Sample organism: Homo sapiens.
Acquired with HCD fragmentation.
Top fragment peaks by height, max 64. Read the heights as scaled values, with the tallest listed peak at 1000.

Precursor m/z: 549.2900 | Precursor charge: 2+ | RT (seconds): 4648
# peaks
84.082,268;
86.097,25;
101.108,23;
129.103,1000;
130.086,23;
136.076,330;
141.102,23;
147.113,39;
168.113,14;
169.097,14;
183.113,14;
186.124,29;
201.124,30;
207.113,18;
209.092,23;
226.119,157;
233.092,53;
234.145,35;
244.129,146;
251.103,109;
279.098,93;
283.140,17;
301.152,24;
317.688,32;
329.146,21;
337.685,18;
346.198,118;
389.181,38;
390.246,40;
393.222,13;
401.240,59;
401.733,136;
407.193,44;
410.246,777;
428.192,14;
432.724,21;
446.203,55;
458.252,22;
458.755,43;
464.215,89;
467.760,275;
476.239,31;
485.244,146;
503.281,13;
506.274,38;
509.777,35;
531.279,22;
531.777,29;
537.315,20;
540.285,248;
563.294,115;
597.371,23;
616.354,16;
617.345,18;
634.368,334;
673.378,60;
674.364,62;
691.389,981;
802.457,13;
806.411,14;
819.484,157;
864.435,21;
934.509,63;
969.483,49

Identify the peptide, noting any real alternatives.
YDKGPFRSK
How sure: firm, 99%

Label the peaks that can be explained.
  129.103 y(1)-18
  691.389 y(6)
  410.246 y(7)^2
  634.368 y(5)
  136.076 imm. Y
  467.760 y(8)^2
  84.082 imm. K-17
  540.285 prec-18^2
  819.484 y(7)
  244.129 int DK
  401.733 y(7)-17^2
  346.198 y(6)^2
  251.103 a(2)
  279.098 b(2)
  464.215 b(4)
  934.509 y(8)
  674.364 y(6)-17
  673.378 y(6)-18
  401.240 y(7)-18^2
  446.203 b(4)-18
  407.193 b(3)
  458.755 y(8)-18^2
  390.246 y(3)
  147.113 y(1)
  389.181 b(3)-18
  234.145 y(2)
  317.688 y(5)^2
  476.239 b(8)^2
  186.124 int KG
  301.152 int DKG
  101.108 imm. K
  130.086 y(1)-17
  458.252 int GPFR
  432.724 b(7)^2
  864.435 b(7)
  537.315 y(4)
  337.685 y(6)-17^2
  617.345 y(5)-17
  616.354 y(5)-18
  802.457 y(7)-17

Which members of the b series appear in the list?
b2, b3, b4, b7 and b8.